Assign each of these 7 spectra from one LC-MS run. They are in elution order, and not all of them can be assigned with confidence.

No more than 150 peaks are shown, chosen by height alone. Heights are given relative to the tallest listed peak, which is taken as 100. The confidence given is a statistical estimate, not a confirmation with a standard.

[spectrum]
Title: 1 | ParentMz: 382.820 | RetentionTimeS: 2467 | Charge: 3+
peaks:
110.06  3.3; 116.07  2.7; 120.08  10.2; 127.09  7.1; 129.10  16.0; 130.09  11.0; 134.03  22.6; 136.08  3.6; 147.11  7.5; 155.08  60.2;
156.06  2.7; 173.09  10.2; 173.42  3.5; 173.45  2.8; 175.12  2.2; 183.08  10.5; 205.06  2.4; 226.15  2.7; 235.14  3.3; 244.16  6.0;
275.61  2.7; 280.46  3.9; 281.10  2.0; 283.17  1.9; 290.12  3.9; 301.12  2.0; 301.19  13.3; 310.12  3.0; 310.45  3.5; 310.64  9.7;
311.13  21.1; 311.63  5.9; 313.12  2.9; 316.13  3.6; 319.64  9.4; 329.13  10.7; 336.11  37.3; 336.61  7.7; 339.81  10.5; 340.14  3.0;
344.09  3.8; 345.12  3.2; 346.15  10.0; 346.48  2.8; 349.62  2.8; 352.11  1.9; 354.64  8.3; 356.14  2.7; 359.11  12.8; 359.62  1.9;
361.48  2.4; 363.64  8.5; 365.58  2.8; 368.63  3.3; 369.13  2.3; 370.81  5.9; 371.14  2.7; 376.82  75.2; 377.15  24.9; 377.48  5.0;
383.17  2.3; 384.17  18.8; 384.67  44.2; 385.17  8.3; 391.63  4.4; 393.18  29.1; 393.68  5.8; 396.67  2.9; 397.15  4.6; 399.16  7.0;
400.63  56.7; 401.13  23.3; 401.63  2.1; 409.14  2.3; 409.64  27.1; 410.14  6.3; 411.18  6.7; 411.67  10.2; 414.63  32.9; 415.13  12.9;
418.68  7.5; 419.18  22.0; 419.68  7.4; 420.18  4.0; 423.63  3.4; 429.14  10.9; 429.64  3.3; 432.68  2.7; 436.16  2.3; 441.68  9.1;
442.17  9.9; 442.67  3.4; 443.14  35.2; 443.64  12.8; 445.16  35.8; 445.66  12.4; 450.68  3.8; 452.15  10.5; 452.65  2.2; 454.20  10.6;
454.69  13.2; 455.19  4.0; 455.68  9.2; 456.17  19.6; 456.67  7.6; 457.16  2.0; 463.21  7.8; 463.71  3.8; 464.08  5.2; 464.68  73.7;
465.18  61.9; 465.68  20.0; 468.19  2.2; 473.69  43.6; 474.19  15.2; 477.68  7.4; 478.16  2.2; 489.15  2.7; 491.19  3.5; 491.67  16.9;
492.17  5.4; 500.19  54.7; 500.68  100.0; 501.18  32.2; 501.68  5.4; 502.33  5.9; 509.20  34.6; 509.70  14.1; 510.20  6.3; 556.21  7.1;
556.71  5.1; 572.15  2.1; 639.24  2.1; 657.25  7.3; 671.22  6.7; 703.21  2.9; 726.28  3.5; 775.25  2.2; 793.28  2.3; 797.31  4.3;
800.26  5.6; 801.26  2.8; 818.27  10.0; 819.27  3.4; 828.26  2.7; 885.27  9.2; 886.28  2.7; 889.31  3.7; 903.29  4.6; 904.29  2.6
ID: EAC[Carboxymethyl]FAVEGPK plus a calcium ion in place of two protons (+37.947 Da), site not determined 90%
What each peak is: F immonium = 120.08; y1-H2O = 129.10; y1-NH3 = 130.09; y1 = 147.11; a2 = 173.09; b2-H2O = 183.08; y2-H2O = 226.15; y2 = 244.16; y5-NH3++ = 275.61; y3-H2O = 283.17; y3 = 301.19; y6-H2O++ = 310.64; y6-NH3++ = 311.13; y6-NH3++ 13C = 311.63; y8+++ = 316.13; y6++ = 319.64; y9+++ = 339.81; y9+++ 13C = 340.14; b3-H2O = 344.09; precursor-H2O+++ = 376.82; precursor-H2O+++ 13C = 377.15; precursor-H2O+++ 13C2 = 377.48; y7-NH3++ = 384.67; y7-NH3++ 13C = 385.17; y7++ = 393.18; y7++ 13C = 393.68; y8-H2O++ = 464.68; y8-NH3++ = 465.18; y8-NH3++ 13C = 465.68; y8++ = 473.69; y8++ 13C = 474.19; y9-H2O++ = 500.19; y9++ = 509.20; y9++ 13C = 509.70; b7-H2O = 828.26; b8-H2O = 885.27; b8-H2O 13C = 886.28; b8 = 903.29

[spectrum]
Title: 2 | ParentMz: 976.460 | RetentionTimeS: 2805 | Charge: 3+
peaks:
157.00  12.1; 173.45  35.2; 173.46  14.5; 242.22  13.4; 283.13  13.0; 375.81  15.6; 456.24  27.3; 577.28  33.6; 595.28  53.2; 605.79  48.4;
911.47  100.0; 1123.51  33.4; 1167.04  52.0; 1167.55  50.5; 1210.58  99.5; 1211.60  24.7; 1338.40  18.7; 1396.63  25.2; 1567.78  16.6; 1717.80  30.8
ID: GPP[Oxidation]GAAGAPGPQGFQGPAGEP[Oxidation]GEPGQTGPAGAR 35%
What each peak is: y10++ = 456.24; b8-H2O = 577.28; b8 = 595.28; y13++ = 605.79; y10 = 911.47; y25++ = 1167.04; y25++ 13C = 1167.55; y13 = 1210.58; y15 = 1396.63; b20 = 1717.80

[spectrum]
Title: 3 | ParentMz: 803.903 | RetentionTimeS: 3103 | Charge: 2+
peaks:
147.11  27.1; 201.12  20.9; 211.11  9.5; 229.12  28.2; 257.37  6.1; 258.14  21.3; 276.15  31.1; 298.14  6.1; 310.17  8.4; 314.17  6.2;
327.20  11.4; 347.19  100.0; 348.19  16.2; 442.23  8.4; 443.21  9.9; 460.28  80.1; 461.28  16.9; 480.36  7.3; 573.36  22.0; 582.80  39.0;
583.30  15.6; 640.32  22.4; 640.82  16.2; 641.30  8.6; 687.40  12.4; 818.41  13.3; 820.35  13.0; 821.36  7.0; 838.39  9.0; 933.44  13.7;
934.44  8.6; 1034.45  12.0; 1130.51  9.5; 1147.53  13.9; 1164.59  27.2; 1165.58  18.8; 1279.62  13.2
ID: EVVDPTKC[Trioxidation]NLLAEK 90%
PTMs: trioxidation on C8
Order not fixed by the main ion series: E1-V2, P5-T6
What each peak is: y1 = 147.11; a2 = 201.12; b2-H2O = 211.11; b2 = 229.12; y2-H2O = 258.14; y2 = 276.15; b3-H2O = 310.17; internal VVD = 314.17; internal PTK = 327.20; y3 = 347.19; y3 13C = 348.19; internal DPTK = 442.23; b4 = 443.21; y4 = 460.28; y4 13C = 461.28; y5 = 573.36; y10++ = 582.80; y10++ 13C = 583.30; y11++ = 640.32; y11++ 13C = 640.82; b6 = 641.30; y6 = 687.40; y7-NH3 = 821.36; y7 = 838.39; b9 = 1034.45; b10-NH3 = 1130.51; b10 = 1147.53; y10 = 1164.59; y11 = 1279.62

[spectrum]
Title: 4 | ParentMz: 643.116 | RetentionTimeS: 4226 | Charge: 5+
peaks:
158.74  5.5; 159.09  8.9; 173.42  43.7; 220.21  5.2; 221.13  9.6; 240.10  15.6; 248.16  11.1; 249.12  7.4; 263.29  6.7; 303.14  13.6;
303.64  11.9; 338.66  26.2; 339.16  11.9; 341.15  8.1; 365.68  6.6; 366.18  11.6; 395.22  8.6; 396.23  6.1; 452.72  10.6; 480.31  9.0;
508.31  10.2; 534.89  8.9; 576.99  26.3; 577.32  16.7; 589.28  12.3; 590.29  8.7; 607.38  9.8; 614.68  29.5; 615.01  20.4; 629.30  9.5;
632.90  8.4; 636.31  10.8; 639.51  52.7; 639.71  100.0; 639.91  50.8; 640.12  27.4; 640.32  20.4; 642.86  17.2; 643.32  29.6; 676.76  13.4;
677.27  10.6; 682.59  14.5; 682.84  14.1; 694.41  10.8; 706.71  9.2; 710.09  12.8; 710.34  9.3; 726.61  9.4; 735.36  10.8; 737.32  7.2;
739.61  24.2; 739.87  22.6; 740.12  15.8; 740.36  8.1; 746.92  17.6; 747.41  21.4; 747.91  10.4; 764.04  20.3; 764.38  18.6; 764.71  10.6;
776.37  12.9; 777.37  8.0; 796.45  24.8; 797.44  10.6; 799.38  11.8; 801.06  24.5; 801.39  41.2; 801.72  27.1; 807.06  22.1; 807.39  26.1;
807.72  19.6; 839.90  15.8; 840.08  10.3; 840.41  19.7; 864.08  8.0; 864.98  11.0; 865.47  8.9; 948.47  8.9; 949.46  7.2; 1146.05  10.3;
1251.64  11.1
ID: QQTQHAVEGDC[Carboxymethyl]DIHVLKQD[Dehydrated]GQFSVLFTK 65%
What each peak is: internal FT-CO = 221.13; b2-NH3 = 240.10; y2 = 248.16; internal FT = 249.12; b5-H2O++ = 303.14; b6-H2O++ = 338.66; b6-H2O++ 13C = 339.16; b3-NH3 = 341.15; internal DIH = 366.18; y3 = 395.22; b8-H2O++ = 452.72; y4 = 508.31; y15+++ = 576.99; y15+++ 13C = 577.32; y5 = 607.38; y16+++ = 614.68; y16+++ 13C = 615.01; precursor-H2O^5 = 639.51; precursor-NH3^5 = 639.71; precursor-NH3^5 13C = 639.91; precursor-NH3^5 13C2 = 640.12; precursor-NH3^5 13C3 = 640.32; b12-H2O++ = 676.76; y6 = 694.41; y18+++ = 706.71; y13++ = 746.92; y20+++ = 764.04; y20+++ 13C = 764.38; y20+++ 13C2 = 764.71; b7-NH3 = 776.37; b7-NH3 13C = 777.37; y14++ = 796.45; y21+++ = 807.06; y21+++ 13C = 807.39; y21+++ 13C2 = 807.72; y22+++ = 840.08; y22+++ 13C = 840.41; y15++ = 864.98; y15++ 13C = 865.47; y11 = 1251.64

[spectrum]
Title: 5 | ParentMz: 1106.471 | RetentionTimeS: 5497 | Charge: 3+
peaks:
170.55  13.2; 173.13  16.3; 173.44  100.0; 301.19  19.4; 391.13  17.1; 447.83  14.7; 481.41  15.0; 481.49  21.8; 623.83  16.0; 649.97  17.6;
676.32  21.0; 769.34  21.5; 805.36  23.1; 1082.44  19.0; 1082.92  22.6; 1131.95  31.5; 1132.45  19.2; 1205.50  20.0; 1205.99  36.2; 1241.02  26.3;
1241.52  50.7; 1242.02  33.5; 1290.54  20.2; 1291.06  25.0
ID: TVM[Oxidation]ENFVAFVDKC[Trioxidation]C[Carboxymethyl]AADDKEAC[Carboxymethyl]FAVEGPK 30%
What each peak is: a2 = 173.13; y3 = 301.19; internal M[Oxidation]EN = 391.13; y12++ = 676.32; y14++ = 769.34; y19++ = 1082.44; y20++ = 1131.95; y20++ 13C = 1132.45; b21++ = 1205.50; y22++ = 1241.02; y22++ 13C = 1241.52; y22++ 13C2 = 1242.02; y23++ = 1290.54

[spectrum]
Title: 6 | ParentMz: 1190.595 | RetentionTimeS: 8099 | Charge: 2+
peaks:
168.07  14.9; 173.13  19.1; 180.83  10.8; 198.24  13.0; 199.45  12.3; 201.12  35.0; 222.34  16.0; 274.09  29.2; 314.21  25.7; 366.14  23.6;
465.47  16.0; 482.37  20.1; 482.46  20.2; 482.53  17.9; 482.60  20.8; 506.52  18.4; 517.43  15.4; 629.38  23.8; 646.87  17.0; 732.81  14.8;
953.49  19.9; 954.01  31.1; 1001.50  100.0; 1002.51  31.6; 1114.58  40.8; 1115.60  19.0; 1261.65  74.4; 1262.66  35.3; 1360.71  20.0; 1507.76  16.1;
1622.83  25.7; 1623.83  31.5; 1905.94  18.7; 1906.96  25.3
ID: SLLC[Carboxymethyl]PSVDFVFLGAEDGGQVLR 90%
PTMs: carboxymethylation on C4
Order not fixed by the main ion series: S1-L2, P5-V7, D8-F9, G13-A14, E15-D16, G17-R22
What each peak is: a2 = 173.13; b2 = 201.12; b3 = 314.21; y6 = 629.38; y18++ = 953.49; y10 = 1001.50; y10 13C = 1002.51; y11 = 1114.58; y12 = 1261.65; y12 13C = 1262.66; y13 = 1360.71; b14 = 1507.76; y15 = 1622.83; y15 13C = 1623.83; y18 = 1905.94; y18 13C = 1906.96

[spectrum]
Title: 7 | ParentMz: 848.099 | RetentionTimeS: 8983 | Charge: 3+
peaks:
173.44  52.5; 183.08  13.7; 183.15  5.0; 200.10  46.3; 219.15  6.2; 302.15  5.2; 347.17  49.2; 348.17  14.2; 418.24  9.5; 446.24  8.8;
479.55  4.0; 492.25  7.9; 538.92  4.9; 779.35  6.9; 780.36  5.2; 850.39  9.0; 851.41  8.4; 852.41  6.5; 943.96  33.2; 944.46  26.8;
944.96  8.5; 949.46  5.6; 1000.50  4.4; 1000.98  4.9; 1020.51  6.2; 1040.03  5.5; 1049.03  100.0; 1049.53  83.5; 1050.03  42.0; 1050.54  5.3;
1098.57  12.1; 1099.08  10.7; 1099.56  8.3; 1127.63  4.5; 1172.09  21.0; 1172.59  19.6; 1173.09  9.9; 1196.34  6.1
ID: AQFVPLPVSVSVEFAVAATDC[Carboxymethyl]IAK with a sodium ion in place of a proton (+21.982 Da) (unlocalised) 40%
What each peak is: b2-NH3 = 183.08; b2 = 200.10; b3 = 347.17; b3 13C = 348.17; a4 = 418.24; b4 = 446.24; y4 = 492.25; y7 = 779.35; y7 13C = 780.36; y8 = 850.39; y18++ = 943.96; y18++ 13C = 944.46; y18++ 13C2 = 944.96; y9 = 949.46; y19++ = 1000.50; y10 = 1020.51; y20-H2O++ = 1040.03; y20++ = 1049.03; y20++ 13C = 1049.53; y20++ 13C2 = 1050.03; y20++ 13C3 = 1050.54; y21++ = 1098.57; y22++ = 1172.09; y22++ 13C = 1172.59; y22++ 13C2 = 1173.09

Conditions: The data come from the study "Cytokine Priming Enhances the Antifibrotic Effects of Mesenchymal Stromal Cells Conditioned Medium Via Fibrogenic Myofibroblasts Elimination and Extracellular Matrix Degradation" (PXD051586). The sample was sourced from Homo sapiens. Sample conditions: strain: adipose-derived mesenchymal stromal cells; material: conditioned medium; treatment: none (resting); extract: proteins retained on 3 kDa filter. Cleaved with trypsin. Analysis was carried out on Orbitrap Fusion.